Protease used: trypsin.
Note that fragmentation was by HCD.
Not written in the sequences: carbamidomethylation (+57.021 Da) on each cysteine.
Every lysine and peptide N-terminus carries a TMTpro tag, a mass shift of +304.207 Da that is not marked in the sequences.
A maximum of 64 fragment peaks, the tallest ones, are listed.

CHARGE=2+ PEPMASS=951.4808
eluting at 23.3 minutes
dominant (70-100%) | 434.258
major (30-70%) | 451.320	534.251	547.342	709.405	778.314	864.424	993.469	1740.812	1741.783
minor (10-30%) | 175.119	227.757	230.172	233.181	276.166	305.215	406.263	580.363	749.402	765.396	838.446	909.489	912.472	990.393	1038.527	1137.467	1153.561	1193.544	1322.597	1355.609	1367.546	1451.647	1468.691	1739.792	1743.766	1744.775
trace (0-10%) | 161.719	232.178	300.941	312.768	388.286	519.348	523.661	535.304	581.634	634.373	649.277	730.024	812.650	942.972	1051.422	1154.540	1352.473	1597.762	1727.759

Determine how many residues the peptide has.
11 amino acid residues.

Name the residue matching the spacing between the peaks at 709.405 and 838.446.
A gap of 129.041 fits glutamate (E), residue mass 129.043.

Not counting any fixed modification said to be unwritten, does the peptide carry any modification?
No modification to report.

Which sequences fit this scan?
EISDDEAEEEK
Confidence in the match: 99%
Also possible: none

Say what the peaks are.
y1 451.320
y2 580.363
y3 709.405
y4 838.446
y5 909.489
y6 1038.527
y7 1153.561
y9 1355.609
y10 1468.691
b1 434.258
b2 547.342
b3 634.373
b4 749.402
b5 864.424
b6 993.469
b8 1193.544
b9 1322.597
b10 1451.647
a1 406.263
a2 519.348
precursor-NH3++ 942.972
intact tag 305.215
Probably mixed in: TETEFPDEDEETR [z=2] - y1 175.119, y2 276.166, y4 534.251, b2 535.304, y5 649.277, b4 765.396, y9 1137.467